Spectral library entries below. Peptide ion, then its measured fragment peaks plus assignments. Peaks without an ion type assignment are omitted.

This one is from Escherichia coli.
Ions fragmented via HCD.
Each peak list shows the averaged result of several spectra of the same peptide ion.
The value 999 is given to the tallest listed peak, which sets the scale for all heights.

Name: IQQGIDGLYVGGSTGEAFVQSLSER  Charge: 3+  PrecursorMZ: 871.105
101.07 247 imm. Q
102.06 178 imm. E
120.08 648 imm. F
136.08 999 imm. Y
158.09 126 y1-NH3+
159.08 115 TG internal
173.09 132 EA-CO internal
175.12 888 y1+
186.09 118 QG internal
187.07 159 GE internal
201.09 209 EA internal
225.12 120 b2-NH3+
228.13 167 VQ internal
242.15 440 b2+
288.12 116 TGE internal
299.17 173 QGI internal
315.17 97 VQS internal
343.16 95 GIDG internal
391.20 249 y3+
399.23 110 a4+
427.23 125 b4+
504.28 170 y4+
591.31 396 y5+
695.34 89 b7-NH3+
702.35 208 y6-NH3+
712.36 168 b7+
719.37 601 y6+
818.44 495 y7+
825.45 162 b8+
965.51 482 y8+
988.52 174 b9+
1036.55 367 y9+
1204.60 128 y11-H2O+
1222.61 332 y11+
1524.74 216 y15+
Match confidence: 99%